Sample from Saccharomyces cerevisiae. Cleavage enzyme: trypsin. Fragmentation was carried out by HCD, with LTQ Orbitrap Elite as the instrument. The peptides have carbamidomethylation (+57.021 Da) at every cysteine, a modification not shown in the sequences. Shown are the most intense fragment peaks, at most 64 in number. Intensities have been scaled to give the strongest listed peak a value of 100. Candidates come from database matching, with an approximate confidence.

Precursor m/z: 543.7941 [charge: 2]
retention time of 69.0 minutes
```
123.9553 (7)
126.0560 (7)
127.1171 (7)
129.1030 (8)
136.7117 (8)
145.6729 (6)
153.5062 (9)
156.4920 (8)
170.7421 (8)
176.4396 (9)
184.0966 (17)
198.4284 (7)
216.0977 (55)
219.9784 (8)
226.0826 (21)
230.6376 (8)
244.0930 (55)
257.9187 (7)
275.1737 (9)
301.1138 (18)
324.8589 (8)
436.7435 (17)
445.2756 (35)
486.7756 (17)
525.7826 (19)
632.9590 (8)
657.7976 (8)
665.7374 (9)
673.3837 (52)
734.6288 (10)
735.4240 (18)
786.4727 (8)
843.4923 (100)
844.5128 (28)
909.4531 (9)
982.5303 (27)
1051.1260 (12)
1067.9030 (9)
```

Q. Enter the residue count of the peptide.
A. A total of 9 residues.

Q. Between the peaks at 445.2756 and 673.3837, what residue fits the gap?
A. The separation is 228.1081, consistent with lysine (K) with succinylation at residue mass 228.1110.

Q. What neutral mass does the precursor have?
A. 1085.574 Da [(m/z − 1.00728) × 2].

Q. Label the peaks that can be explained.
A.
ion	m/z
y2 +QK	275.17
y4 +GL	445.28
y5 +K(succ)	673.38
y6 +I	786.47
y7 +G	843.49
y8(2+) +E	486.78
b2 +NE	244.09
b3 +G	301.11
y1-H2O	129.10
b2-H2O	226.08
a2	216.10

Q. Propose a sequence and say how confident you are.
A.
  NEGIK(succ)GLQK - confident

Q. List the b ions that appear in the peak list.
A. b2 and b3.

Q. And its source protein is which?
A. Mitochondrial oxaloacetate transport protein (OAC1, P32332), residues 77 to 85.

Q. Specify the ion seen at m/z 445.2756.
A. The annotation at m/z 445.2756 is y4, which stands for the last 4 residues (GLQK), charge 1+.

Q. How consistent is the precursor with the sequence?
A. The error is +1.8 ppm, given a calculated m/z of 543.7931.